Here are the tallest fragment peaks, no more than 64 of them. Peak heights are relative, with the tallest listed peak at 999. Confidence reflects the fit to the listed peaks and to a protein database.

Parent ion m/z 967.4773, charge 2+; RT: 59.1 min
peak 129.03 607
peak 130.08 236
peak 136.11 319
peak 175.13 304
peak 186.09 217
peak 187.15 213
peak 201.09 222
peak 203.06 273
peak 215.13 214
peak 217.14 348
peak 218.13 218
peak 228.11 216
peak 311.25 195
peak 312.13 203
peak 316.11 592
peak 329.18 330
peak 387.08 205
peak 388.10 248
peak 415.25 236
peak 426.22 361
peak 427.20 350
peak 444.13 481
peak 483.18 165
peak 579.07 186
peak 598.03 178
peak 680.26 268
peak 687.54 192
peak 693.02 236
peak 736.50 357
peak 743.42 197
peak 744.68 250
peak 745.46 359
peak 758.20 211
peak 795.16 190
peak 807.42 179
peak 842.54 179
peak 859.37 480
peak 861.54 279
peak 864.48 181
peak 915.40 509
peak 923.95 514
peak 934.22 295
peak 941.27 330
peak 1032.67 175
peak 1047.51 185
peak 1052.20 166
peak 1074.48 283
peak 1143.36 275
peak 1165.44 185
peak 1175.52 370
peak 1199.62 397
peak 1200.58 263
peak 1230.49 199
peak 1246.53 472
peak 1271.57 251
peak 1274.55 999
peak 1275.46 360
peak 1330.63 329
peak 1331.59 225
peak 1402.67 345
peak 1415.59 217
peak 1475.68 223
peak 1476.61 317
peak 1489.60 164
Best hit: MAGQMGNERVTVQSLDVV
Match probability: 99%
Modified residues: none; Molecular formula: C79H136N24O28S2; Precursor mass error: +0.2 ppm; Bonds covered: 8 of 17; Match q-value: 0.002; Neutral mass: 1932.940 Da; Termini: one end was not made by the enzyme
Peak labels: 175.13 a2, 203.06 b2, 217.14 y2, 388.10 b4, 745.46 b14^2+, 842.54 y8-H2O, 859.37 b16^2+, 1074.48 b10, 1175.52 b11, 1274.55 b12, 1275.46 b12 isotope, 1402.67 b13, 1489.60 b14

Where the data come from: Enzyme used for proteolysis: trypsin. Fragment spectra were generated by HCD and measured on Orbitrap Fusion. Fragment masses are of low resolution, good to about 0.5 m/z.